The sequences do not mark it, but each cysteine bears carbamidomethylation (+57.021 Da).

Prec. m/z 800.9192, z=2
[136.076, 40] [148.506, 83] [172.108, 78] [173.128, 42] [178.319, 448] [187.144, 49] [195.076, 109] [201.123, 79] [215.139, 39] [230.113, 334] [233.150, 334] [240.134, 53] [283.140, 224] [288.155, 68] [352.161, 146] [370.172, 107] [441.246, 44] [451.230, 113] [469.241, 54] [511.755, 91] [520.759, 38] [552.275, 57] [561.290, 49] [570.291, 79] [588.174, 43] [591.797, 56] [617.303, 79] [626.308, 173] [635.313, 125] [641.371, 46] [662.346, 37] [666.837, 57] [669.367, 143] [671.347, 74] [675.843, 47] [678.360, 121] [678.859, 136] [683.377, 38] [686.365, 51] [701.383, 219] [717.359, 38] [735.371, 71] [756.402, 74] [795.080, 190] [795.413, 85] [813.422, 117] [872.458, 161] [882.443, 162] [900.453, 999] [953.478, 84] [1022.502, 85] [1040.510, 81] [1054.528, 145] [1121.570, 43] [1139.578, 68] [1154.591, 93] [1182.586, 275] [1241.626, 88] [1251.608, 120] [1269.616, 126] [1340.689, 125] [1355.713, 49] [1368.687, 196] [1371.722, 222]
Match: TQPRSVSGSPGQSVTI (prob. 99%)
Mods: none; Molecular formula: C66H113N21O25; Explained intensity: 67%; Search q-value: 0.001; Neutral mass: 1599.824 Da; Termini: one end was not made by the enzyme
Interpreted peaks: {"233.15": "y2", "701.38": "y7", "1371.72": "y14", "686.37": "y14++", "230.11": "b2", "669.37": "b6", "756.40": "b7", "813.42": "b8", "900.45": "b9", "1054.53": "b11", "1182.59": "b12", "591.80": "b12++", "1269.62": "b13", "635.31": "b13++", "1368.69": "b14", "735.37": "b15++", "215.14": "y2-H2O", "683.38": "y7-H2O", "795.41": "b8-H2O", "882.44": "b9-H2O", "1251.61": "b13-H2O", "626.31": "b13-H2O++", "675.84": "b14-H2O++", "641.37": "a6", "872.46": "a9", "1154.59": "a12", "1241.63": "a13", "1340.69": "a14", "173.13": "internal VT-CO", "201.12": "internal VT", "283.14": "internal PGQ", "288.16": "internal SVT", "370.17": "internal SPGQ", "469.24": "internal PGQSV", "570.29": "internal PGQSVT"}

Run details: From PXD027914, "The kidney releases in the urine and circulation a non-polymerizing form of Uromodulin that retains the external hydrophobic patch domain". The sample was taken from Homo sapiens. Recorded for this sample: method: Orbitrap Fusion Lumos, chymotrypsin digest, EThcD. Cleavage enzyme: chymotrypsin. Fragmentation used: HCD.